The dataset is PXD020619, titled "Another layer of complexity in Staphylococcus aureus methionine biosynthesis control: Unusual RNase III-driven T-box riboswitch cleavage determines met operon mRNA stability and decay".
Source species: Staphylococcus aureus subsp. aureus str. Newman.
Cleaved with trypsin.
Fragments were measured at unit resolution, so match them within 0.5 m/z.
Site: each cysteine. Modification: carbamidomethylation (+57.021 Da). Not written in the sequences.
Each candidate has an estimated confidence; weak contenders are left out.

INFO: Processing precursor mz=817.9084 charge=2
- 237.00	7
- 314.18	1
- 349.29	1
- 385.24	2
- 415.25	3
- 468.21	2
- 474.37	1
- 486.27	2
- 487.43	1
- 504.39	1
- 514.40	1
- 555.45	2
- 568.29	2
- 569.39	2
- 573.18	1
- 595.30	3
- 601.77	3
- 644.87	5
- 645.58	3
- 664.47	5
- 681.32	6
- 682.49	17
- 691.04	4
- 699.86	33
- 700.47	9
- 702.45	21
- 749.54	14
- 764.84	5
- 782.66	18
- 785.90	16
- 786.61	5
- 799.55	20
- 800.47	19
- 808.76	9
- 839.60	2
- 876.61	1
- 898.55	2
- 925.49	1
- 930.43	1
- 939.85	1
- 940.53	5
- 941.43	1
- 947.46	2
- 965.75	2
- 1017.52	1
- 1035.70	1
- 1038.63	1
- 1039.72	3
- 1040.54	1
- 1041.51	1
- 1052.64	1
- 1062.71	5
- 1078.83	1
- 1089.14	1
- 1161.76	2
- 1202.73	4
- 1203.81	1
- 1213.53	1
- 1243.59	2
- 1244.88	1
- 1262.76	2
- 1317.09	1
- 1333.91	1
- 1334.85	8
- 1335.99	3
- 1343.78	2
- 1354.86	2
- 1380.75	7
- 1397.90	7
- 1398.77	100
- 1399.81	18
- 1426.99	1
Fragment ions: 237.00 b2 | 415.25 b4-H2O | 595.30 y5 | 601.77 y10++ | 691.04 y12-H2O++ | 699.86 y12++ | 749.54 y13++ | 808.76 precursor-H2O++ | 839.60 y7 | 940.53 y8 | 941.43 y8 iso1 | 1039.72 y9 | 1202.73 y10 | 1203.81 y10 iso1 | 1380.75 y12-H2O | 1398.77 y12 | 1399.81 y12 iso1
Peptide: HVPVYVTEDM[Oxidation]VGHK[Label:13C(6)15N(2)]
Confidence: high, 99%
Modified residues: oxidation on M10 and a heavy SILAC label on K14; Elemental formula: C66[13C]6H111N17[15N]2O22S; Theoretical neutral mass: 1633.8014 Da; Neutral mass: 1633.802 Da; Order taken from the database: P3-V4, E8-D9, M10-K14